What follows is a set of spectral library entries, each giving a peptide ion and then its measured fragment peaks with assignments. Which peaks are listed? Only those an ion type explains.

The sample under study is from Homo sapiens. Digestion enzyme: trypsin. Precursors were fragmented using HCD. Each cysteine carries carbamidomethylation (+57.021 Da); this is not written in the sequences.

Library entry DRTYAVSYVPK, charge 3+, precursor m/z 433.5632
(129.103,41) y1-H2O
(130.087,23) y1-NH3
(136.076,50) imm(Y)
(147.113,61) y1
(226.155,11) y2-H2O
(244.166,100) y2
(343.233,11) y3
(536.246,27) b4
(579.289,35) a5
(593.330,31) y5
(607.285,80) b5
(706.348,14) b6
Certainty: confident, 99%

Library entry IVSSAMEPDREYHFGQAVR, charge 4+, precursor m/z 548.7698
(104.054,10) imm(M)
(110.072,33) imm(H)
(120.081,15) imm(F)
(147.077,19) internal SS-CO
(157.062,15) internal SS-H2O
(175.072,12) internal SS
(175.119,25) y1
(185.165,100) a2
(187.109,17) internal VS
(213.160,35) b2
(228.097,29) internal SSA-H2O
(246.109,17) internal SSA
(530.304,30) y5
(602.621,12) y15^3
(631.631,14) y16^3
(631.826,19) y10^2
(631.966,21) y16^3+i
(660.639,48) y17^3
(677.372,34) y6
(737.863,93) y12^2
(802.384,39) y13^2
(867.906,54) y14^2
(903.424,42) y15^2
(990.465,16) y17^2
Certainty: confident, 99%